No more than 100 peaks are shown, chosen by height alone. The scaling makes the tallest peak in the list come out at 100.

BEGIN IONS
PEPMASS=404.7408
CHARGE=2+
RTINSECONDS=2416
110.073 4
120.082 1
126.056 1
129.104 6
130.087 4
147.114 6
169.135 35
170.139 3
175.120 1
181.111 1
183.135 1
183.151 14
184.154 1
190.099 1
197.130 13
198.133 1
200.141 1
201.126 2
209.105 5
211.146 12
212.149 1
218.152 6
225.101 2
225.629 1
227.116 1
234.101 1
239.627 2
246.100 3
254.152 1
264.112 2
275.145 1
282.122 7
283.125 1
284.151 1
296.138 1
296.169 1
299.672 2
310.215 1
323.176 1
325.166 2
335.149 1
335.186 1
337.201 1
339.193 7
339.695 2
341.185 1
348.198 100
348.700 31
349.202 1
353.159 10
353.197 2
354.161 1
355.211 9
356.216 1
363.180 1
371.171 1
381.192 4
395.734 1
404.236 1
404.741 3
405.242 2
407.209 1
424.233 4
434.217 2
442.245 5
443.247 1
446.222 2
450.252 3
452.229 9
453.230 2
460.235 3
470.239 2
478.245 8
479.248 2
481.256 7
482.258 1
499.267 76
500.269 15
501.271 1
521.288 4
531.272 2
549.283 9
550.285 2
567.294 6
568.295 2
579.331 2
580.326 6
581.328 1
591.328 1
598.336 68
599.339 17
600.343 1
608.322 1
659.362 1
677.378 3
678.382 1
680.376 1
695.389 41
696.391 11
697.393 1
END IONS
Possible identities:
- LPVGSHAK	very strong, 99%
Modifications: none | Molecular formula: C36H61N11O10 | Theoretical neutral mass: 807.4603 Da | Explained intensity: 90% | Bond coverage: 7 of 7 | Protein: Gastric inhibitory polypeptide (GIP, P09681) | Protein positions: 34-41 | Organism: Homo sapiens
Peak identities: 110.073 = imm. H; 129.104 = y1-H2O; 130.087 = y1-NH3; 147.114 = y1; 169.135 = int PV-CO; 170.139 = int PV-CO+i; 181.111 = int HA-CO; 183.151 = a2; 184.154 = a2+i; 197.130 = int PV; 198.133 = int PV+i; 200.141 = y2-H2O; 201.126 = y2-NH3; 209.105 = int HA; 211.146 = b2; 212.149 = b2+i; 218.152 = y2; 225.101 = int SH; 254.152 = int PVG; 264.112 = int GSH-H2O; 282.122 = int GSH; 283.125 = int GSH+i; 296.138 = int SHA; 296.169 = b6^2; 299.672 = y6^2; 310.215 = b3; 337.201 = y3-H2O; 339.193 = y7-H2O^2; 339.695 = y7-H2O^2+i; 341.185 = int PVGS; 348.198 = y7^2; 348.700 = y7^2+i; 349.202 = y7^2+2i; 353.159 = int GSHA; 354.161 = int GSHA+i; 355.211 = y3; 356.216 = y3+i; 381.192 = int VGSH; 395.734 = precursor-H2O^2; 404.741 = precursor^2; 405.242 = precursor^2+i; 424.233 = y4-H2O; 442.245 = y4; 443.247 = y4+i; 478.245 = int PVGSH; 479.248 = int PVGSH+i; 481.256 = y5-H2O; 482.258 = y5-H2O+i; 499.267 = y5; 500.269 = y5+i; 501.271 = y5+2i; 549.283 = int PVGSHA; 550.285 = int PVGSHA+i; 580.326 = y6-H2O; 581.328 = y6-H2O+i; 591.328 = b6; 598.336 = y6; 599.339 = y6+i; 600.343 = y6+2i; 677.378 = y7-H2O; 678.382 = y7-H2O+i; 695.389 = y7; 696.391 = y7+i; 697.393 = y7+2i

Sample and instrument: Species sampled: Homo sapiens. Dissociation method: HCD.